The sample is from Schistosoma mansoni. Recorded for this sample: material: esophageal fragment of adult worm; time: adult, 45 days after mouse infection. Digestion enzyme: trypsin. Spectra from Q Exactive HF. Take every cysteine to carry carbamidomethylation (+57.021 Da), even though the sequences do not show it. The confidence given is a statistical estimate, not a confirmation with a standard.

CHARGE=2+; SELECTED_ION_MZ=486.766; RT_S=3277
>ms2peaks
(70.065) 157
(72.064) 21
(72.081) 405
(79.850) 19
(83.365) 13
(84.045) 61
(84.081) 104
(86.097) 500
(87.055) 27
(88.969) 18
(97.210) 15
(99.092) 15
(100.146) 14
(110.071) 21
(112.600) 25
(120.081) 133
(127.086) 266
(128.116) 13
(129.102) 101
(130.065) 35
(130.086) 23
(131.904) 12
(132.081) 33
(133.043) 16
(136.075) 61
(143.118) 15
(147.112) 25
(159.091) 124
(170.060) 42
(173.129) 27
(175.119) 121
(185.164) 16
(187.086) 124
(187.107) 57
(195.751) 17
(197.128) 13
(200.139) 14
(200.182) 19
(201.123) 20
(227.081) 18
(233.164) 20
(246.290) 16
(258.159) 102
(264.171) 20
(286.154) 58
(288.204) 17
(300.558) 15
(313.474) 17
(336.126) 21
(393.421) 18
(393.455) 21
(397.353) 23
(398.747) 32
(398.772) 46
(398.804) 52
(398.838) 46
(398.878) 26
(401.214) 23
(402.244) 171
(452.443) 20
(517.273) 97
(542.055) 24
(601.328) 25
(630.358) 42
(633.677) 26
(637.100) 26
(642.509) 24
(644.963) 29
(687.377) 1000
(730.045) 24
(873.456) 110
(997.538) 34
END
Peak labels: 72.081 immonium V, 86.097 immonium L/I, 87.055 immonium N, 159.091 immonium W, 175.119 y1, 258.159 a2, 286.154 b2, 288.204 y2, 402.244 y3, 517.273 y4, 630.358 y5, 687.377 y6, 873.456 y7
Top hit: VWGIDNLR (high)
Monoisotopic mass: 971.5189 Da
Explained intensity: 56%
Bond coverage: 7 of 7
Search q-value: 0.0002
Protein's organism: Schistosoma mansoni
Neutral mass: 971.517 Da